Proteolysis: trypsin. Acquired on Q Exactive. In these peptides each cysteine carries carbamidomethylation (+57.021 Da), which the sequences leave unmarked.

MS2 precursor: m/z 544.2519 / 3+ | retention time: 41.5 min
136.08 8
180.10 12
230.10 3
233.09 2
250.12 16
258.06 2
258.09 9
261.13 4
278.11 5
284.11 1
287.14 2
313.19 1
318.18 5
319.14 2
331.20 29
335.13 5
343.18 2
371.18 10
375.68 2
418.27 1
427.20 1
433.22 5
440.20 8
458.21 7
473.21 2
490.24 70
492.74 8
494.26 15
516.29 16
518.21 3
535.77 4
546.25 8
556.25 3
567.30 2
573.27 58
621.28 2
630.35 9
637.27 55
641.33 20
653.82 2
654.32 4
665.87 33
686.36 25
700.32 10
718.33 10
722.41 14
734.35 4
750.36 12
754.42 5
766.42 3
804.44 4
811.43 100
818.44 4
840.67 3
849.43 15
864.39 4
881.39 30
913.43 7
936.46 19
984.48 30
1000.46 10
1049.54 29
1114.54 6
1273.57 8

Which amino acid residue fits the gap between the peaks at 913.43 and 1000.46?
Delta = 87.03; match: serine (S) (residue mass 87.03).

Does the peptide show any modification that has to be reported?
Yes, list oxidation on M2 and oxidation on M9.

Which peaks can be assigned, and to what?
433.22: y4
490.24: y5 +G
637.27: y6 +M(ox)
319.14: y6++
750.36: y7 +L
375.68: y7++
913.43: y8 +Y
1000.46: y9 +S
1273.57: y11 +CL
261.13: b2 +LM(ox)
518.21: b4 +PC
718.33: b6 +LS
881.39: b7 +Y
473.21: y5-NH3
573.27: y6-CH4SO
287.14: y6-CH4SO++
686.36: y7-CH4SO
849.43: y8-CH4SO
936.46: y9-CH4SO
1049.54: y10-CH4SO
567.30: b5-CH4SO
700.32: b6-H2O
371.18: internal-PCL
458.21: internal-PCLS
136.08: immonium Y

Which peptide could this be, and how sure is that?
1. LM(ox)PCLSYLM(ox)GGSNR - firm, 99%

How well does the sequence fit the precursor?
Computed m/z 544.2510, giving +1.6 ppm error.

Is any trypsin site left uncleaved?
Count: 0.

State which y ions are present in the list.
y4, y5, y6, y7, y8, y9 and y11.